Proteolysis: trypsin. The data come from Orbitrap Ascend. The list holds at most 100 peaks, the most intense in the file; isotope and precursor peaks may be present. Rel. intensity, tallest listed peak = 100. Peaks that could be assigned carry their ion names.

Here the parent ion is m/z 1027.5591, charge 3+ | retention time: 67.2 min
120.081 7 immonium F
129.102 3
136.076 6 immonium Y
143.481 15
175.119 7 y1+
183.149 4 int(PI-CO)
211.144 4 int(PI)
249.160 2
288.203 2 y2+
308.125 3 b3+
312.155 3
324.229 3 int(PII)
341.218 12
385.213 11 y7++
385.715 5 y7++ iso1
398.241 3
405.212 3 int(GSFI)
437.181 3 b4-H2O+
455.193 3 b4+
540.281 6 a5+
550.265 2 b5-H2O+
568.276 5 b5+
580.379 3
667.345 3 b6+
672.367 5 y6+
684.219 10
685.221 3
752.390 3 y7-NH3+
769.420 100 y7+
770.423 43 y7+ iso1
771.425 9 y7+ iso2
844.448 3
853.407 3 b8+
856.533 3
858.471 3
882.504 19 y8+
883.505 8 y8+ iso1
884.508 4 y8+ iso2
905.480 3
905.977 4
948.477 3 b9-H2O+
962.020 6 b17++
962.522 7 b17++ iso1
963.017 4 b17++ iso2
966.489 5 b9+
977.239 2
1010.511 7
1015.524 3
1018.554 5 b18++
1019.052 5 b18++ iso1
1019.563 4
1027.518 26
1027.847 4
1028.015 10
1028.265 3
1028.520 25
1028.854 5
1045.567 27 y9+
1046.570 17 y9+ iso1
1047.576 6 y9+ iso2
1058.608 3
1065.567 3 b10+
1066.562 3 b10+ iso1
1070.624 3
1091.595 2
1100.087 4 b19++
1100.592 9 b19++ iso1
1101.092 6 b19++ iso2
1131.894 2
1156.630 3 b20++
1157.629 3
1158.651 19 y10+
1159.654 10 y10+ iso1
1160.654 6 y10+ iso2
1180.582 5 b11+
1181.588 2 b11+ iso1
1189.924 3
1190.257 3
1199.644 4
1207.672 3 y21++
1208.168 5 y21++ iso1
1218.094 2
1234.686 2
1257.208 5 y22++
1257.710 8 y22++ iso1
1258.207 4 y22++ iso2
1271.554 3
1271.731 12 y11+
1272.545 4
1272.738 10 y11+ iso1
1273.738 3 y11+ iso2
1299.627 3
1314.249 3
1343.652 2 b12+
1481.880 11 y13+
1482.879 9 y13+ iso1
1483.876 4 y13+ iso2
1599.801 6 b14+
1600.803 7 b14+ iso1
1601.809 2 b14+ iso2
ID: YGSFIVDALVDYKQPIIIYIPPTGELR
Posterior probability: 0.99
Precursor error: -2.6 ppm
Bonds covered: 18 of 26
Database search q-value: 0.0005
Residues whose order the peaks leave open: Y1-S3, D7-A8, K13-Q14, P15-I16, P22-E25